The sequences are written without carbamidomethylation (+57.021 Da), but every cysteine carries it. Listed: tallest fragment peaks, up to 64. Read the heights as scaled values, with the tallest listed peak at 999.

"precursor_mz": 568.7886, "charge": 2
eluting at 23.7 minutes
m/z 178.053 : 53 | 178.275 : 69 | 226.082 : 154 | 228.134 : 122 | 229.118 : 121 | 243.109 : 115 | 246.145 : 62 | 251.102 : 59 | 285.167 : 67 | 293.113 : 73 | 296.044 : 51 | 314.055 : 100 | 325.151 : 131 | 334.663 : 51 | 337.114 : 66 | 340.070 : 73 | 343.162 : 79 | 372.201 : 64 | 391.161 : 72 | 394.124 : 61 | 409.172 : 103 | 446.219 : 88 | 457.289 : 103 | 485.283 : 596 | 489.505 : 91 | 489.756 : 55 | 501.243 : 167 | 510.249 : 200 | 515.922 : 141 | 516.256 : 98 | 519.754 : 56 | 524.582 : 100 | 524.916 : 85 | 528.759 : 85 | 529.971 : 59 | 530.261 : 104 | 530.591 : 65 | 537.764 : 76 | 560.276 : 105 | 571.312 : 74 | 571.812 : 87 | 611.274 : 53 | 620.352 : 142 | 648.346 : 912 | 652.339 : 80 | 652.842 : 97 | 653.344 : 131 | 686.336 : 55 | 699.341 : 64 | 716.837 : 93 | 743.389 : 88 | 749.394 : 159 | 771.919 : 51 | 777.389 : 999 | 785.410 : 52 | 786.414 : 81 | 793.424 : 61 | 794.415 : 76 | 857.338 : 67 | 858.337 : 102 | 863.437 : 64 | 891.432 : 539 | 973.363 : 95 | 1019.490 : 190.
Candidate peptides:
* RQSLYENQV | 99%
PTMs: none | Formula: C48H77N15O17 | Calculated monoisotopic mass: 1135.5622 Da | Bonds covered: 7 of 8 | Organism: Homo sapiens | Neutral mass: 1135.563 Da | Order not fixed by the main ion series: R1-Q2
Marked peaks: 246.145 y2; 285.167 b2; 372.201 b3; 485.283 b4; 648.346 b5; 777.389 b6; 891.432 b7; 446.219 b7 2+; 1019.490 b8; 510.249 b8 2+; 228.134 y2-H2O; 229.118 y2-NH3; 343.162 y3-NH3; 501.243 b8-H2O 2+; 457.289 a4; 620.352 a5; 749.394 a6; 863.437 a7; 560.276 prec-NH3 2+; 243.109 int(NQ); 293.113 int(YE)

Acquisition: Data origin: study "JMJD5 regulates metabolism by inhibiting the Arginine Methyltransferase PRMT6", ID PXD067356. Organisms in this study: Homo sapiens and Mus musculus. Sample conditions: genotype: JMJD5 wild type. The digest was prepared with trypsin. These are HCD spectra acquired on Orbitrap Fusion Lumos.